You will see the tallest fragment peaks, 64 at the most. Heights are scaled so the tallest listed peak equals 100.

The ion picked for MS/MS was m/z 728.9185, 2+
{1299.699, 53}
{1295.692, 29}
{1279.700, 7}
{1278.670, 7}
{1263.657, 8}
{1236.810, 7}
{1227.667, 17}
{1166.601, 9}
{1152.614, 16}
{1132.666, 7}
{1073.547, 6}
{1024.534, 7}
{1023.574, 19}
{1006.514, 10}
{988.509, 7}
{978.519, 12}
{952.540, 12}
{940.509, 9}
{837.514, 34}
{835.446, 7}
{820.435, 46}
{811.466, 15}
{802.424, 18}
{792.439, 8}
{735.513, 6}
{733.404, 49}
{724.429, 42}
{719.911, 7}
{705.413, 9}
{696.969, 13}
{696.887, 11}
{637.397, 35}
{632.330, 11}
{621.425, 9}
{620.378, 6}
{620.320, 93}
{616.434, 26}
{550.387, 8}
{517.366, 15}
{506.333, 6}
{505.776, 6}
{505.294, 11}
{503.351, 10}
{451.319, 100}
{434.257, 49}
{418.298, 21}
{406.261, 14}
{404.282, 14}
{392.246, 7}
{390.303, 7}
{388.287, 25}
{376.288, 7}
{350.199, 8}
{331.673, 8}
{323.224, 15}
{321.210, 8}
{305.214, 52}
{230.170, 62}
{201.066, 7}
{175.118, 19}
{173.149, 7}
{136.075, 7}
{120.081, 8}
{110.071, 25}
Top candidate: (tmtpro)-EADLSWK(tmtpro)
Estimated confidence: confident
Modified residues: a TMTpro tag on the N-terminus and a TMTpro tag on K7; Molecular formula: C54[13C]14H107N11[15N]4O19; Calculated mass: 1455.8219 Da; Bonds covered: 6 of 6; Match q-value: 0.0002; Taxon: Mus musculus; Observed mass: 1455.822 Da; Order taken from the database: none
Peak identities: 451.319 = y1, 637.397 = y2, 724.429 = y3, 837.514 = y4, 952.540 = y5, 1023.574 = y6, 434.257 = b1, 505.294 = b2, 620.320 = b3, 733.404 = b4, 820.435 = b5, 1006.514 = b6, 802.424 = b5-H2O, 988.509 = b6-H2O, 406.261 = a1, 705.413 = a4, 792.439 = a5, 978.519 = a6, 719.911 = precursor-H2O²⁺, 305.214 = tag ion

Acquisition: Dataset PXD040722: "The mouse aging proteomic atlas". The sample under study is from Mus musculus. Experimental condition: strain: C57BL/6J; genotype: wild type; mixed in run: ages 6, 15, 24 and 30 months. Proteins were subjected to digestion with trypsin. The instrument was Orbitrap Fusion Lumos.